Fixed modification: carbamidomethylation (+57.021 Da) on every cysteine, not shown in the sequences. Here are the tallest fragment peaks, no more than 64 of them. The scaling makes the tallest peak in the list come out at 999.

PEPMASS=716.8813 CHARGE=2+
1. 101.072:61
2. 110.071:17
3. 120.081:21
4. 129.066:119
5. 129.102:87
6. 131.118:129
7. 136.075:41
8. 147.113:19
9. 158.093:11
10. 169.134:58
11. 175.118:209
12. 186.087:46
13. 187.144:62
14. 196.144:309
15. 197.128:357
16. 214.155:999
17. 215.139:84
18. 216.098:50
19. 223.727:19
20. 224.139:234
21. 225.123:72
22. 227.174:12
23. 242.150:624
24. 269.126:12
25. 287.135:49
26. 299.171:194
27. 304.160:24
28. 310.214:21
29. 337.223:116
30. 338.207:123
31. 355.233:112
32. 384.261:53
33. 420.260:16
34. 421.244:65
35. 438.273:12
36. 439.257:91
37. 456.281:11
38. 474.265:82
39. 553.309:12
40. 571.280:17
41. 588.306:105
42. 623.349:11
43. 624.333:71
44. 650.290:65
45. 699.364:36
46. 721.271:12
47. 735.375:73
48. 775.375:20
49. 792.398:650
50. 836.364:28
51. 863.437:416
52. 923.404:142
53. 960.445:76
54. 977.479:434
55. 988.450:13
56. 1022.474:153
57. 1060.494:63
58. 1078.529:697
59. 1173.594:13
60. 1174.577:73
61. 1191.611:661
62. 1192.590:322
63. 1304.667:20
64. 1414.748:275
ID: QILTNAGFNGLER (very strong)
Molecular formula: C62H101N19O20
Calculated mass: 1431.7470 Da
Error: +0.7 ppm
Bond coverage: 10 of 12
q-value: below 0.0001
Organism: Nitrososphaera viennensis
Measured neutral mass: 1431.748 Da
Order not shown by the fragments: Q1-I2, G10-L11
Fragment assignments:
- 101.072: a1
- 120.081: imm(F)
- 129.066: int(AG)
- 158.093: y1-NH3
- 175.118: y1
- 186.087: int(NA)
- 187.144: int(LT-CO)
- 197.128: int(LT-H2O)
- 214.155: a2
- 215.139: int(LT)
- 216.098: int(TN)
- 224.139: b2-H2O
- 225.123: b2-NH3
- 227.174: int(IL)
- 242.150: b2
- 287.135: y2-NH3
- 304.160: y2
- 337.223: b3-H2O
- 338.207: b3-NH3
- 355.233: b3
- 438.273: b4-H2O
- 439.257: b4-NH3
- 456.281: b4
- 474.265: y4
- 571.280: y5-NH3
- 588.306: y5
- 623.349: b6-H2O
- 624.333: b6-NH3
- 735.375: y6
- 775.375: y7-NH3
- 792.398: y7
- 863.437: y8
- 960.445: y9-NH3
- 977.479: y9
- 1078.529: y10
- 1173.594: y11-H2O
- 1174.577: y11-NH3
- 1191.611: y11

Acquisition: Derived from Nitrososphaera viennensis EN76. Digestion: trypsin. Instrument used: Q Exactive Plus. Where isotope peaks gave a fragment's charge, it was converted to its singly charged m/z.